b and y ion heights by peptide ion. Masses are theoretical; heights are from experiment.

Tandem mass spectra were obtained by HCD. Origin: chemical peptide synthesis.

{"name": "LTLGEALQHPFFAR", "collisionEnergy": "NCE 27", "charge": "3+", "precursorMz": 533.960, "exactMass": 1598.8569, "msms": [[175.1190,2,"y1"],[215.1390,31,"b2"],[246.1561,1,"y2"],[319.1765,3,"y5²⁺"],[387.7059,3,"y6²⁺"],[393.2245,2,"y3"],[451.7352,2,"y7²⁺"],[508.2773,6,"y8²⁺"],[540.2929,1,"y4"],[543.7958,16,"y9²⁺"],[608.3171,12,"y10²⁺"],[636.8278,84,"y11²⁺"],[637.3456,76,"y5"],[693.3699,100,"y12²⁺"],[743.8937,29,"y13²⁺"],[774.4045,13,"y6"],[902.4631,6,"y7"],[1015.5472,2,"y8"]]}

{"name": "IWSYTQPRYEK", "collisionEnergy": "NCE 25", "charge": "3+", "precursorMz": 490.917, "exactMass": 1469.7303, "msms": [[147.1128,2,"y1"],[300.1707,12,"b2"],[461.2431,7,"y7²⁺"],[542.7747,7,"y8²⁺"],[586.2908,100,"y9²⁺"],[679.3304,43,"y10²⁺"],[692.3726,9,"y5"],[820.4312,2,"y6"],[921.4789,5,"y7"]]}

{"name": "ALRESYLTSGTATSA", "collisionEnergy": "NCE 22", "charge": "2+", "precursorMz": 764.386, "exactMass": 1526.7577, "msms": [[177.0870,29,"y2"],[278.1347,41,"y3"],[349.1718,12,"y4"],[507.2409,12,"y6"],[557.3042,6,"b5"],[590.3038,24,"b11²⁺"],[594.2729,24,"y7"],[625.8224,29,"b12²⁺"],[676.3463,100,"b13²⁺"],[695.3206,24,"y8"],[719.8622,24,"b14²⁺"],[720.3675,35,"b6"],[808.4047,6,"y9"],[833.4516,53,"b7"],[934.4993,47,"b8"],[1021.5313,24,"b9"],[1078.5527,12,"b10"],[1179.6005,29,"b11"],[1250.6376,53,"b12"],[1351.6852,18,"b13"]]}

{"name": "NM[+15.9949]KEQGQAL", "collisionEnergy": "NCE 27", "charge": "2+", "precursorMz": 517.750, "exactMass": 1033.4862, "msms": [[132.1019,50,"y1"],[203.1390,98,"y2"],[262.0856,35,"b2"],[352.6552,16,"b6²⁺"],[416.6845,46,"b7²⁺"],[452.2031,100,"b8²⁺"],[516.2776,13,"y5"],[519.2231,19,"b4"],[645.3203,21,"y6"],[647.2817,23,"b5"],[704.3032,8,"b6"],[773.4152,67,"y7"],[832.3618,44,"b7"],[903.3989,28,"b8"],[920.4506,9,"y8"]]}

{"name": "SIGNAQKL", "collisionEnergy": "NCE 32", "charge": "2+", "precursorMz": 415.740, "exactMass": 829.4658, "msms": [[132.1019,9,"y1"],[201.1234,31,"b2"],[258.1448,6,"b3"],[260.1969,57,"y2"],[372.2242,4,"y7²⁺"],[388.2554,10,"y3"],[443.2249,2,"b5"],[459.2926,16,"y4"],[573.3355,8,"y5"],[630.3569,100,"y6"],[743.4410,1,"y7"]]}

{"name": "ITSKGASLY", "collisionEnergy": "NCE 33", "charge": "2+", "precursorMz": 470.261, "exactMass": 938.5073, "msms": [[182.0812,100,"y1"],[215.1390,18,"b2"],[295.1652,6,"y2"],[430.2660,1,"b4"],[453.2344,3,"y4"],[487.2875,2,"b5"],[558.3246,5,"b6"],[638.3508,10,"y6"],[645.3566,34,"b7"],[725.3828,36,"y7"],[758.4407,7,"b8"],[826.4305,45,"y8"]]}

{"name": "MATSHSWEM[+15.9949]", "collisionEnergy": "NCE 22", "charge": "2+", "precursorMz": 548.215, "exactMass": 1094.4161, "msms": [[166.0532,100,"y1"],[203.0849,27,"b2"],[295.0958,16,"y2"],[304.1326,4,"b3"],[447.1765,6,"y7²⁺"],[465.6924,5,"b8²⁺"],[481.1751,4,"y3"],[482.6951,5,"y8²⁺"],[528.2235,7,"b5"],[568.2072,6,"y4"],[615.2555,4,"b6"],[705.2661,3,"y5"],[792.2981,8,"y6"],[801.3348,19,"b7"],[893.3458,53,"y7"],[930.3774,68,"b8"],[964.3829,29,"y8"]]}

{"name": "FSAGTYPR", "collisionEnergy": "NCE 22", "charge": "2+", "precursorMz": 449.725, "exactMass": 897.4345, "msms": [[175.1190,5,"y1"],[235.1077,46,"b2"],[272.1717,7,"y2"],[306.1448,2,"b3"],[332.6743,5,"y6²⁺"],[363.1663,5,"b4"],[376.1903,5,"y7²⁺"],[435.2350,15,"y3"],[464.2140,2,"b5"],[536.2827,15,"y4"],[593.3042,73,"y5"],[664.3413,100,"y6"],[751.3734,51,"y7"]]}

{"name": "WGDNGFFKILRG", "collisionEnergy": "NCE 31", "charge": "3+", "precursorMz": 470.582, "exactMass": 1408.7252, "msms": [[232.1404,7,"y2"],[293.7054,10,"y5²⁺"],[345.2245,26,"y3"],[367.2396,6,"y6²⁺"],[440.7738,4,"y7²⁺"],[458.3085,60,"y4"],[469.2845,12,"y8²⁺"],[526.3060,34,"y9²⁺"],[583.8195,21,"y10²⁺"],[586.4035,32,"y5"],[612.3302,100,"y11²⁺"],[733.4719,35,"y6"],[880.5403,5,"y7"],[937.5618,6,"y8"]]}